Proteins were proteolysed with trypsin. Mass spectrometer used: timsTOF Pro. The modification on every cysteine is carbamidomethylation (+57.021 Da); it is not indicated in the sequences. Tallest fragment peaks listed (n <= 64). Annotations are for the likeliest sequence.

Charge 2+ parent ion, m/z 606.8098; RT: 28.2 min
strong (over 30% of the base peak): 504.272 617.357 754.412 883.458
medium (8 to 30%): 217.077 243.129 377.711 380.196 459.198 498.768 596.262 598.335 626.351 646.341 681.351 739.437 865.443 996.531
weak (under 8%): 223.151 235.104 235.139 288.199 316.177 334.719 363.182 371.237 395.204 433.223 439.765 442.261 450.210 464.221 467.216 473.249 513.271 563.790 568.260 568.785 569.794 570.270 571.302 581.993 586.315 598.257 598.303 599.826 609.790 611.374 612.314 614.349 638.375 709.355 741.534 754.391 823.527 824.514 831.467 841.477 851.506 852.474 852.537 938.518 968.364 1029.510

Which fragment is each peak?
ion	m/z
y2 +LR	288.199
y4 +SE	504.272
y5 +L	617.357
y6 +H	754.412
y6(2+)	377.711
y7 +E	883.458
y8 +L	996.531
y8(2+)	498.768
b2 +SE	217.077
b4 +LE	459.198
b5 +H	596.262
b6 +L	709.355
y7-18	865.443
y7-18(2+)	433.223
a6	681.351
precursor-17(2+)	598.303
internal-EL	243.129

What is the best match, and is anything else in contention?
SELEHLSELR
Reliability: 0.99
Could also be: -

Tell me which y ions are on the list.
y2, y4, y5, y6, y7 and y8.

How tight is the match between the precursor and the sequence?
From the calculated m/z, 606.8146, an error of -7.9 ppm follows.

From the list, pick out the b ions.
b2, b4, b5 and b6.